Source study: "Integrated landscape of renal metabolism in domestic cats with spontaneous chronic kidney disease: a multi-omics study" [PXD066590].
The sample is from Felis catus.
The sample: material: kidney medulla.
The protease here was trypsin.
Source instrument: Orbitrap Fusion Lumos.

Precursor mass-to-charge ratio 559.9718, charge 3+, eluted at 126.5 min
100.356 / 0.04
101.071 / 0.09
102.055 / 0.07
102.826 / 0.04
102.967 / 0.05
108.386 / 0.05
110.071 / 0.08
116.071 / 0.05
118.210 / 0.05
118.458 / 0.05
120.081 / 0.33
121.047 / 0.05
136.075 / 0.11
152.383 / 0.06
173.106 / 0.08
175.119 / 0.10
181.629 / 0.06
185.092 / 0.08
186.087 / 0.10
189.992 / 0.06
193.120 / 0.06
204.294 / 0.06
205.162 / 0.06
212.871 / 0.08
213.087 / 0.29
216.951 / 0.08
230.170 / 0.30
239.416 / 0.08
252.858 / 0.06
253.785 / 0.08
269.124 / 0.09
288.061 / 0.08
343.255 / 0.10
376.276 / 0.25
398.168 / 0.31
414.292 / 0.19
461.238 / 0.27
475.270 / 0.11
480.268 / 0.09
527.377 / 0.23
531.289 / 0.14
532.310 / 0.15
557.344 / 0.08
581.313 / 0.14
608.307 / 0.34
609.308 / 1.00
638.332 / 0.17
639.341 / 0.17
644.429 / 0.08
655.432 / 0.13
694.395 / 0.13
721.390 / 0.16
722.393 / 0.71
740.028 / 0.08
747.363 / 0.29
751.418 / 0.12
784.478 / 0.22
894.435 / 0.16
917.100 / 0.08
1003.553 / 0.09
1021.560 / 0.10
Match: (tmt)-LALQEFSELNER
Assignment confidence: secure, 99%
Modifications: a TMT 6/10/11-plex tag on the N-terminus | Calculated monoisotopic mass: 1676.8936 Da | Explained intensity: 26% | From protein: non-specific serine/threonine protein kinase (CDC42BPB, A0ABI7X6C2) | Position in protein: 572-583 | Taxon: Felis catus | Observed mass: 1676.894 Da | Order not shown by the fragments: S7-E8, L9-E11
Assignments:
100.356 / 0.04 [unknown]
101.071 / 0.09 [imm(Q)]
102.055 / 0.07 [imm(E)]
102.826 / 0.04 [unknown]
102.967 / 0.05 [unknown]
108.386 / 0.05 [unknown]
110.071 / 0.08 [unknown]
116.071 / 0.05 [unknown]
118.210 / 0.05 [unknown]
118.458 / 0.05 [unknown]
120.081 / 0.33 [imm(F)]
121.047 / 0.05 [unknown]
136.075 / 0.11 [unknown]
152.383 / 0.06 [unknown]
173.106 / 0.08 [unknown]
175.119 / 0.10 [y(1)]
181.629 / 0.06 [unknown]
185.092 / 0.08 [unknown]
186.087 / 0.10 [unknown]
189.992 / 0.06 [unknown]
193.120 / 0.06 [unknown]
204.294 / 0.06 [unknown]
205.162 / 0.06 [unknown]
212.871 / 0.08 [unknown]
213.087 / 0.29 [unknown]
216.951 / 0.08 [unknown]
230.170 / 0.30 [cleaved tag]
239.416 / 0.08 [unknown]
252.858 / 0.06 [unknown]
253.785 / 0.08 [unknown]
269.124 / 0.09 [unknown]
288.061 / 0.08 [unknown]
343.255 / 0.10 [b(1)]
376.276 / 0.25 [unknown]
398.168 / 0.31 [unknown]
414.292 / 0.19 [b(2)]
461.238 / 0.27 [unknown]
475.270 / 0.11 [unknown]
480.268 / 0.09 [unknown]
527.377 / 0.23 [b(3)]
531.289 / 0.14 [y(4)]
532.310 / 0.15 [unknown]
557.344 / 0.08 [unknown]
581.313 / 0.14 [unknown]
608.307 / 0.34 [unknown]
609.308 / 1.00 [unknown]
638.332 / 0.17 [unknown]
639.341 / 0.17 [unknown]
644.429 / 0.08 [unknown]
655.432 / 0.13 [b(4)]
694.395 / 0.13 [unknown]
721.390 / 0.16 [unknown]
722.393 / 0.71 [unknown]
740.028 / 0.08 [unknown]
747.363 / 0.29 [y(6)]
751.418 / 0.12 [unknown]
784.478 / 0.22 [b(5)]
894.435 / 0.16 [y(7)]
917.100 / 0.08 [unknown]
1003.553 / 0.09 [unknown]
1021.560 / 0.10 [unknown]